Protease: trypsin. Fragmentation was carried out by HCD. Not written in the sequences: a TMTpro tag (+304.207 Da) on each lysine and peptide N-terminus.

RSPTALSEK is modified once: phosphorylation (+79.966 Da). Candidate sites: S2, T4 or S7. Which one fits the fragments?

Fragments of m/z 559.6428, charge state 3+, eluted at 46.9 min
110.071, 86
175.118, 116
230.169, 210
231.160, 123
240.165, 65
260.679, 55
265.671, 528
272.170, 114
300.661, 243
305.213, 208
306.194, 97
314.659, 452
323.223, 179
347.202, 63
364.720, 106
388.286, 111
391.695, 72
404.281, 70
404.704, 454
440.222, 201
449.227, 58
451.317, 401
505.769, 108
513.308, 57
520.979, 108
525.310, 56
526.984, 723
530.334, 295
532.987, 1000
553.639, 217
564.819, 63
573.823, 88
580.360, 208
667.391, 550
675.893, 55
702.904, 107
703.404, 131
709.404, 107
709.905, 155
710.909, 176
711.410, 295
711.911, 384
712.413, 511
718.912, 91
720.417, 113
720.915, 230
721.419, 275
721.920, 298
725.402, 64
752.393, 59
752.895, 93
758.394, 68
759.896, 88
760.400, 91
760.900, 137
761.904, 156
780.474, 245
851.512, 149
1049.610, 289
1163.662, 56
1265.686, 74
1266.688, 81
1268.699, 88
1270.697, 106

The fragment evidence, b2²⁺ at 314.659, y7²⁺ at 525.310 and y7 at 1049.610, agrees with S2 but not with T4. The signal assigned to b2²⁺ at 314.659, y3 at 667.391 and y7 at 1049.610 is compatible with S2 and not with S7. The site is S2: RS[Phospho]PTALSEK.

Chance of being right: 99%
Fragment assignments: 451.317 -> y1; 580.360 -> y2; 667.391 -> y3; 780.474 -> y4; 851.512 -> y5; 1049.610 -> y7; 525.310 -> y7²⁺; 231.160 -> b1²⁺; 314.659 -> b2²⁺; 449.227 -> b5²⁺; 505.769 -> b6²⁺; 530.334 -> b2-H3PO4; 265.671 -> b2-H3PO4²⁺; 364.720 -> b4-H3PO4²⁺; 404.704 -> b4-H2O²⁺; 440.222 -> b5-H2O²⁺; 564.819 -> b8-H3PO4²⁺; 526.984 -> prec-H3PO4³⁺; 553.639 -> prec-H2O³⁺; 305.213 -> cleaved tag